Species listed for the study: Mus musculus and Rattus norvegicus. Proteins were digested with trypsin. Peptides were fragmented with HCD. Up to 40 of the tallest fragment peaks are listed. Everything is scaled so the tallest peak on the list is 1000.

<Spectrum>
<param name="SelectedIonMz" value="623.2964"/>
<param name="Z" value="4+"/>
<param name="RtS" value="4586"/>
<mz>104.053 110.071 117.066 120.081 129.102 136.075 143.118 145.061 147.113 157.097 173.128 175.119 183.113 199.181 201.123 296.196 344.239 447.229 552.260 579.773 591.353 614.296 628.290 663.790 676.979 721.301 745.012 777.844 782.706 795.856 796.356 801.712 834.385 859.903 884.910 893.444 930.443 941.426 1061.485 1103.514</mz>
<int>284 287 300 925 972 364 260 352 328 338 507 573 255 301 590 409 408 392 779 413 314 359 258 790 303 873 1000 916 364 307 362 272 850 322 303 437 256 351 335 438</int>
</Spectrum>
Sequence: SGLGFFYKDEDKPEDEMAQKR
How sure: 0.90
Precursor error: +1.3 ppm | Matched intensity: 40% | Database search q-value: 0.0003 | Precursor neutral mass: 2489.156 Da | Order not shown by the fragments: G4-F5, D9-K12, P13-K20
Fragment assignments: immonium M 104.05 | a2 117.07 | immonium F 120.08 | immonium Y 136.08 | b2 145.06 | y1 175.12 | y9^2 552.26 | y16^3 676.98 | y18^3 745.01 | y19^3 782.71 | y13^2 795.86 | y13^2 isotope 796.36 | y20^3 801.71 | y14^2 859.90 | y15^2 941.43 | y9 1103.51